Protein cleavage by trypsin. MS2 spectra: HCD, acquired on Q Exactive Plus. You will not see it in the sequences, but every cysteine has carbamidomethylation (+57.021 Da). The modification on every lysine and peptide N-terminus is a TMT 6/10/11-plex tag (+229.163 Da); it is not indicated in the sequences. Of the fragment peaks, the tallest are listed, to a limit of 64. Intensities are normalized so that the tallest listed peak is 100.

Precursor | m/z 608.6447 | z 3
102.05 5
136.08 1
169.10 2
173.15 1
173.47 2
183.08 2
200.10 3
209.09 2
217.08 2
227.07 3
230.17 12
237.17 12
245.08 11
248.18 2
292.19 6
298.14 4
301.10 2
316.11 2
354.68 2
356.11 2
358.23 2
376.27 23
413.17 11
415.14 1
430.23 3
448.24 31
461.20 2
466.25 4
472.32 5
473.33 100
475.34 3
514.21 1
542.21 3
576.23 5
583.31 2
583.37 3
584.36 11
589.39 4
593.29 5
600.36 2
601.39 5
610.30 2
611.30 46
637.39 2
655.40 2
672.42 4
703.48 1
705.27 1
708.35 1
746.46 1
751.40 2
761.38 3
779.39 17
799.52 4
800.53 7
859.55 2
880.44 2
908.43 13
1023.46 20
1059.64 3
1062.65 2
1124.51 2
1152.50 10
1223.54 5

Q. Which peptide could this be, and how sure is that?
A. W(+31.99)YPAEDEAQPK
Est. probability: 0.90
Runners-up: none close

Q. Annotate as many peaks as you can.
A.
| m/z | ion |
|---|---|
| 102.05 | immonium E |
| 136.08 | immonium Y |
| 169.10 | internal-PA |
| 200.10 | internal-AQ |
| 217.08 | internal-ED-CO |
| 227.07 | internal-ED-H2O |
| 230.17 | intact tag |
| 237.17 | y2^2+ |
| 245.08 | internal-ED |
| 298.14 | internal-PAE |
| 316.11 | internal-AED |
| 376.27 | y1 |
| 413.17 | internal-PAED |
| 448.24 | b1 |
| 461.20 | internal-YPAE |
| 473.33 | y2 |
| 542.21 | internal-PAEDE |
| 583.31 | a2 |
| 583.37 | y3-H2O |
| 584.36 | y3-NH3 |
| 593.29 | b2-H2O |
| 601.39 | y3 |
| 611.30 | b2 |
| 655.40 | y4-NH3 |
| 672.42 | y4 |
| 708.35 | b3 |
| 751.40 | a4 |
| 761.38 | b4-H2O |
| 779.39 | b4 |
| 880.44 | a5 |
| 908.43 | b5 |
| 1023.46 | b6 |
| 1124.51 | a7 |
| 1152.50 | b7 |
| 1223.54 | b8 |

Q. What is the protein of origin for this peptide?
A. 60S ribosomal protein L6 (CTHT_0009640, G0S0D6, Chaetomium thermophilum), residues 27 to 37.

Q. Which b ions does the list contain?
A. b1, b2, b3, b4, b5, b6, b7 and b8.

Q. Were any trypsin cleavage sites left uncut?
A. Missed cleavages: none.

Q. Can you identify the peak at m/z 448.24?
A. At m/z 448.24 the ion is b1, which denotes the first residue (W), charge 1+.